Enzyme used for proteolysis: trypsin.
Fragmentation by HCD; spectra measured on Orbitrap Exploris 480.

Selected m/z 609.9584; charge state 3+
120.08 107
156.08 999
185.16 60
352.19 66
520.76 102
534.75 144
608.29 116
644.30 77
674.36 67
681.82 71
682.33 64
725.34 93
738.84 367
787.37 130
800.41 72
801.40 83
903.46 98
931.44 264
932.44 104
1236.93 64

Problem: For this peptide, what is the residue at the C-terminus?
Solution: H = histidine.

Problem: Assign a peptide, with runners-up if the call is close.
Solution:
1. RPENFVGMHFFNPVH (90%)

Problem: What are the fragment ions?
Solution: 120.08: imm(F); 156.08: y1; 352.19: y3; 534.75: b9^2+; 608.29: b10^2+; 644.30: b5; 681.82: b11^2+; 738.84: b12^2+; 787.37: b13^2+; 800.41: b7; 931.44: b8

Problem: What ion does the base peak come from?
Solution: mz=156.08; ion=y1; description=the last residue (H), charge 1+